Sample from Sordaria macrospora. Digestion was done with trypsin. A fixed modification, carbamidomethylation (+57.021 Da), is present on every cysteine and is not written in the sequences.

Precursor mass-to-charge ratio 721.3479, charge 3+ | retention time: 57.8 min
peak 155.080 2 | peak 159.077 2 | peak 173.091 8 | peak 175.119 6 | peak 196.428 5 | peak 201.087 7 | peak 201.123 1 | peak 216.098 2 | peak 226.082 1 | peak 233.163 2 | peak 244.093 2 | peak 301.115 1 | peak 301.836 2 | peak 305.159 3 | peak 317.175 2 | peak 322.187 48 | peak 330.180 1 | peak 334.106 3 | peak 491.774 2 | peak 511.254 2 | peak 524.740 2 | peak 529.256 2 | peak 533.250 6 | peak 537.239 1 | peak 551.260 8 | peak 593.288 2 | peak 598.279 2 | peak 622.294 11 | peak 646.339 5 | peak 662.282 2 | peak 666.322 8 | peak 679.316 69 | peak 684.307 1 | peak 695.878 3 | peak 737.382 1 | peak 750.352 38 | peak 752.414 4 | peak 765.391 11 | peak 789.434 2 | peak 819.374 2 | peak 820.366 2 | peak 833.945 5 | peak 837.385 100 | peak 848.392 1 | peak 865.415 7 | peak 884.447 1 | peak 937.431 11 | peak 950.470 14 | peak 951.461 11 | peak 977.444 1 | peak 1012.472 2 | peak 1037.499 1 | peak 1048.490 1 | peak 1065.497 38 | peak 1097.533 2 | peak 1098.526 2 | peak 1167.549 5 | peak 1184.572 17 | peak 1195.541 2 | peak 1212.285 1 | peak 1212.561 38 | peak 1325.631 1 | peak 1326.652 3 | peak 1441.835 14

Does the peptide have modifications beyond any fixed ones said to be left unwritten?
None to report.

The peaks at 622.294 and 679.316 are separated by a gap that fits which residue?
gap=57.022; residue=glycine (G); residue mass=57.021

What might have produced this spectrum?
1. AENTLHVGDQFLSAGANDFR	0.99

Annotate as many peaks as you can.
internal-SA 159.077
a2 173.091
y1 175.119
b2 201.087
internal-LS 201.123
internal-NT 216.098
internal-EN-H2O 226.082
internal-EN 244.093
internal-GDQ 301.115
y2-NH3 305.159
y2 322.187
b5-H2O 511.254
b10-NH3++ 524.740
b5 529.256
b10++ 533.250
y4 551.260
b11-NH3++ 598.279
y5 622.294
y6-NH3 662.282
b6 666.322
y6 679.316
y7 750.352
b7 765.391
y8-H2O 819.374
y8-NH3 820.366
y8 837.385
y16-NH3++ 865.415
b9 937.431
y9 950.470
y19-NH3++ 1037.499
b10 1065.497
y10 1097.533
a11 1184.572
b11-NH3 1195.541
b11 1212.561
b12 1325.631

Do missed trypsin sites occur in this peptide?
The peptide contains none.

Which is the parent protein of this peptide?
IMP-specific 5'-nucleotidase 1 (SMACR_05391, A0A8S8ZNF0), residues 382 to 401.

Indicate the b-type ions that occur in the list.
b2, b5, b6, b7, b9, b10, b11 and b12.

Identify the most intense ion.
The identity of the m/z 837.385 peak is y8: the last 8 residues (SAGANDFR), charge 1+.